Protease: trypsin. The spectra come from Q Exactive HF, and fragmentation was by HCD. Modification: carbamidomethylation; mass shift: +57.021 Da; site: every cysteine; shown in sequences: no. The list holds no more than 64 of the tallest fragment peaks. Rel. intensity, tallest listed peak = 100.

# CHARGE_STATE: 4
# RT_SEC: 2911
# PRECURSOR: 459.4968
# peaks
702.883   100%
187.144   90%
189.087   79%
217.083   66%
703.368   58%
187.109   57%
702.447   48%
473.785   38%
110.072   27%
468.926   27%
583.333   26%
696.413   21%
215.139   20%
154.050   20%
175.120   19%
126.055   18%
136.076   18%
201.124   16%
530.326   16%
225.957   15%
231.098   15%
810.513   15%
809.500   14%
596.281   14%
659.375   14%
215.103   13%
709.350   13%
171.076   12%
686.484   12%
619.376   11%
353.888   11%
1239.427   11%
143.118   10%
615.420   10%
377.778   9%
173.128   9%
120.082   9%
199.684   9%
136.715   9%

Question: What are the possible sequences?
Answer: SETLSEELHLITHAVR
Confidence: 0.99

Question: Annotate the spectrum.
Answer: 175.120 is y1; 583.333 is y5; 696.413 is y6; 809.500 is y7; 473.785 is y8++; 530.326 is y9++; 353.888 is y9+++; 659.375 is y11++; 702.883 is y12++; 468.926 is y12+++; 217.083 is b2; 189.087 is a2; 173.128 is internal LS-CO; 187.144 is internal TL-CO; 201.124 is internal LS; 215.139 is internal TL; 231.098 is internal ET; 110.072 is immonium H

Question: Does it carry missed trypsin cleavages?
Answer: None were missed.